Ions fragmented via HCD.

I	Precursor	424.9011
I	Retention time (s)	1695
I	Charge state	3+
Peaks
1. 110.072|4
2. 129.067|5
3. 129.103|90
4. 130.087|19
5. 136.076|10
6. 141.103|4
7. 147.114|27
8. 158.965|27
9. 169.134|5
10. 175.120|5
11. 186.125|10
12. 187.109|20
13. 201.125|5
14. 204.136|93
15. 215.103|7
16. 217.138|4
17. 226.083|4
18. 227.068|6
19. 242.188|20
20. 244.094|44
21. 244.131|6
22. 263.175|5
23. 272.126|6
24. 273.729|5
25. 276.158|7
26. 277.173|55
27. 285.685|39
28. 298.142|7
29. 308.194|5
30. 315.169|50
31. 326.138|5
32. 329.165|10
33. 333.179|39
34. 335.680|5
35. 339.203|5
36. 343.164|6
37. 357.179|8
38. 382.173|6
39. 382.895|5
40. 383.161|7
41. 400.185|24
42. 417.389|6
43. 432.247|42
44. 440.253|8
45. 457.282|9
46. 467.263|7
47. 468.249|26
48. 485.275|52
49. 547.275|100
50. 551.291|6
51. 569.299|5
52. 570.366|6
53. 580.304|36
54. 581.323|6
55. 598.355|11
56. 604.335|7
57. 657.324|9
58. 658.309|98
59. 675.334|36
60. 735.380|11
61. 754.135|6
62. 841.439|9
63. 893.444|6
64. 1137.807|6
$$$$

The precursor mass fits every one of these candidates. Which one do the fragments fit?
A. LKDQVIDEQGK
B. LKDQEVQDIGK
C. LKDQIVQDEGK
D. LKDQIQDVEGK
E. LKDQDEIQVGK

Option D: LKDQIQDVEGK. The matched b and y ions number 5 for A, 7 for B, 8 for C, 11 for D and 5 for E.

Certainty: 0.99
Peaks accounted for: y1-H2O 129.103; y1-NH3 130.087; y1 147.114; y2-H2O 186.125; y2-NH3 187.109; y2 204.136; internal DV 215.103; b2 242.188; internal DQ 244.094; internal KD 244.131; y3-H2O 315.169; y6-H2O^2 329.165; y3 333.179; b3-H2O 339.203; internal QDV 343.164; internal DQI 357.179; y4 432.247; a4 457.282; b4-H2O 467.263; b4-NH3 468.249; b4 485.275; y5 547.275; a5 570.366; y10^2 580.304; b5 598.355; y6-H2O 657.324; y6-NH3 658.309; y6 675.334; b7 841.439